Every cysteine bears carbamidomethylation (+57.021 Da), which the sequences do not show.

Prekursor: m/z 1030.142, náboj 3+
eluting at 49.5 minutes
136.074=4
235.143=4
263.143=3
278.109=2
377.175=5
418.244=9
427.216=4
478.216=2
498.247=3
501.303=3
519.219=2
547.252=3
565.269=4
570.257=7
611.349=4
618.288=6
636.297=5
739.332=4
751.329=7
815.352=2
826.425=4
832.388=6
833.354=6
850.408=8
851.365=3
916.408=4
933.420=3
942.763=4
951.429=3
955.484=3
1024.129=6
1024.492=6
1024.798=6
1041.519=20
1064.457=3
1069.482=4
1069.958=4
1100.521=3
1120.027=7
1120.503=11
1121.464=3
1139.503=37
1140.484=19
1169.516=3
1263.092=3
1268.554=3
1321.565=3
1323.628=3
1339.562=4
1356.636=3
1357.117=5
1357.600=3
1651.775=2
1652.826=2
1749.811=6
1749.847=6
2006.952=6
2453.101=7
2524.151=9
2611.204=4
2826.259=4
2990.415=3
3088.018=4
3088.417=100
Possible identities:
1. VYNTSADVTMDAAPTVEAIPSTDAS[Phospho]PEKK	strong
Modifications: phosphorylation on S25; Cleavages seen: 16 of 28; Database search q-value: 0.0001; Order not fixed by the main ion series: V1-Y2, D11-A12, P14-E17, A18-I19, P20-S21, T22-D23, A24-S25, P26-K29
Annotation: 501.303: y4; 739.332: y6; 478.216: y8++; 1139.503: y10; 570.257: y10++; 1323.628: y12; 1749.847: y16; 2006.952: y19; 1069.482: y20++; 1120.027: y21++; 2453.101: y23; 2524.151: y24; 2611.204: y25; 1356.636: y26++; 2826.259: y27; 942.763: y27+++; 263.143: b2; 377.175: b3; 565.269: b5; 636.297: b6; 751.329: b7; 850.408: b8; 951.429: b9; 1268.554: b12; 1339.562: b13; 1041.519: y10-H3PO4; 826.425: y16-H3PO4++; 547.252: b5-H2O; 618.288: b6-H2O; 832.388: b8-H2O; 833.354: b8-NH3; 933.420: b9-H2O; 1064.457: b10-H2O; 1321.565: b13-H2O; 235.143: a2; 1024.129: precursor-H2O+++; 3088.417: precursor; 136.074: immonium Y

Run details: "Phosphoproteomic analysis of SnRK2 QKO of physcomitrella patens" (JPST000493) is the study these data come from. The sample: organism: Physcomitrella patens. Proteins were cut into peptides with trypsin. Instrument = TripleTOF 5600.